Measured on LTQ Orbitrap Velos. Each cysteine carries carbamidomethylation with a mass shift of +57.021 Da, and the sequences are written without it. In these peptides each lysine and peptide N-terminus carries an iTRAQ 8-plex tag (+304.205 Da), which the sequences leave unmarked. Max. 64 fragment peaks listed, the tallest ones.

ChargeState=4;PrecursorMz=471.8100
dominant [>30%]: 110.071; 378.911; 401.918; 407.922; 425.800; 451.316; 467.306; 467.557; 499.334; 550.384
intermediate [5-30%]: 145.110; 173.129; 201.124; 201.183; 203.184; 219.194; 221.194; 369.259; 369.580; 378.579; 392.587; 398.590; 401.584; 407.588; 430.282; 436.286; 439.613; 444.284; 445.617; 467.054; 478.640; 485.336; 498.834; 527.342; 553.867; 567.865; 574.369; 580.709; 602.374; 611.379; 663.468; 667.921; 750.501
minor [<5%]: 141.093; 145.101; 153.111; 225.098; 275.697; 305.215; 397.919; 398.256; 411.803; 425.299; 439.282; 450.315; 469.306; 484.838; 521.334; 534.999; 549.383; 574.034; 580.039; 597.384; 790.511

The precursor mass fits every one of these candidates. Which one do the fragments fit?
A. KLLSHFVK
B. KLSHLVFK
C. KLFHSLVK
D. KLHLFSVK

Choice C, KLFHSLVK.

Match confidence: secure, 99%
Assigned peaks: 499.334 b3 2+; 407.922 b5 3+; 451.316 y1; 550.384 y2; 467.306 precursor-H2O 4+; 378.911 b4 3+; 110.071 imm. H; 467.557 precursor-NH3 4+; 425.800 b2 2+; 663.468 y3; 750.501 y4; 445.617 b6 3+; 369.259 b1 2+; 567.865 b4 2+; 611.379 b5 2+; 173.129 internal SL-CO; 602.374 b5-H2O 2+; 201.124 internal SL; 444.284 y5 2+; 478.640 b7 3+; 667.921 b6 2+; 275.697 y2 2+; 305.215 cleaved tag; 225.098 internal HS